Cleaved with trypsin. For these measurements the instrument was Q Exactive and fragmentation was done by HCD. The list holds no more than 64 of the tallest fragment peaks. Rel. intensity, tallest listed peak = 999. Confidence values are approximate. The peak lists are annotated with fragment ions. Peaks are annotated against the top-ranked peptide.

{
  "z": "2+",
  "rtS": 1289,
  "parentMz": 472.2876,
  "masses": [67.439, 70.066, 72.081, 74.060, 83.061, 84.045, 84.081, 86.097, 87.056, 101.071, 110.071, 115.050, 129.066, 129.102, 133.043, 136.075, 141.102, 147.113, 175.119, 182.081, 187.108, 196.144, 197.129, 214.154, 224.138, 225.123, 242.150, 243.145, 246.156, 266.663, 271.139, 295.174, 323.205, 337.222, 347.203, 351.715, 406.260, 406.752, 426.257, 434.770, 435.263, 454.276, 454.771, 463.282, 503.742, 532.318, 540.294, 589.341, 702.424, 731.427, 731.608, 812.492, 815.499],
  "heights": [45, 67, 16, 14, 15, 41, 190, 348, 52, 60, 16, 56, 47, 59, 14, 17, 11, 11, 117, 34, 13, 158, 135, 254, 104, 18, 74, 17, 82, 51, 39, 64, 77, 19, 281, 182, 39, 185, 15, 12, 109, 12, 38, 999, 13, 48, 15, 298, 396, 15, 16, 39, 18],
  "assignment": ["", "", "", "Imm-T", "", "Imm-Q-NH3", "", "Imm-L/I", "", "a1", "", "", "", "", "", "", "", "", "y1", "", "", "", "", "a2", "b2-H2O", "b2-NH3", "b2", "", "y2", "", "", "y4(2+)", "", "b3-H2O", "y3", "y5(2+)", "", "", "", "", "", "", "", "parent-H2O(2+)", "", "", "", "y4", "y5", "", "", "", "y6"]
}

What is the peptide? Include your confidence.
QIIK[+114.0429]TAR - almost certain

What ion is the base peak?
The signal at m/z 463.282 corresponds to parent-H2O(2+), namely the whole peptide after loss of water.

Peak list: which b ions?
b2.

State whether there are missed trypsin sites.
None were missed.

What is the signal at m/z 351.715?
The m/z 351.715 peak is y5(2+), meaning the last 5 residues (IKTAR), charge 2+.